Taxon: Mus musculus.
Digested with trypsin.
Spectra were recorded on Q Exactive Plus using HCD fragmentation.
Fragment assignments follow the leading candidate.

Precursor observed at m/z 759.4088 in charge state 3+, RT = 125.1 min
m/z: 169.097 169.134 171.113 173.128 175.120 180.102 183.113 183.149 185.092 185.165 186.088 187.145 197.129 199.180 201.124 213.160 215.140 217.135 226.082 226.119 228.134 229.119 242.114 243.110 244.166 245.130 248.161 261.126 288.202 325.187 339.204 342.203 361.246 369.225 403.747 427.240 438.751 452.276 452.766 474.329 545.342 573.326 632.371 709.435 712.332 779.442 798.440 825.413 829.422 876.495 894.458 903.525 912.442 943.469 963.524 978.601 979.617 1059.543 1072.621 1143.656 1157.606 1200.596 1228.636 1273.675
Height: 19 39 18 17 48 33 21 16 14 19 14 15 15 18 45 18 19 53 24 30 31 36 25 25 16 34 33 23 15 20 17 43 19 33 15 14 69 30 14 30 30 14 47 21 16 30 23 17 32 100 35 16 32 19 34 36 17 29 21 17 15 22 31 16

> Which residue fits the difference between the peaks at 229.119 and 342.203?
They sit 113.084 apart, and that matches leucine or isoleucine (L/I) (residue mass 113.084).

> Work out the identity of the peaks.
175.120 -> y1 +R; 288.202 -> y2 +L; 545.342 -> y5 +GIS; 632.371 -> y6 +S; 779.442 -> y7 +F; 876.495 -> y8 +P; 438.751 -> y8++; 963.524 -> y9 +S; 894.458 -> y17++; 229.119 -> b2 +ID; 342.203 -> b3 +I; 1200.596 -> b11; 201.124 -> a2

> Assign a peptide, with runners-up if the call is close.
#1 IDIFPAKENGDLSPFSGISLR [0.99]

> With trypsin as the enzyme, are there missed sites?
No cut occurred after K7, so the count is 1.

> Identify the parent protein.
1-phosphatidylinositol 4,5-bisphosphate phosphodiesterase gamma-1 (Plcg1, Q62077), residues 1209 to 1229.

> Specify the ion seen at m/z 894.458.
The ion y17++ gives the peak at m/z 894.458; it corresponds to the last 17 residues (PAKENGDLSPFSGISLR), charge 2+.

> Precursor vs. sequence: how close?
The computed m/z is 759.4022; the error is therefore +8.7 ppm.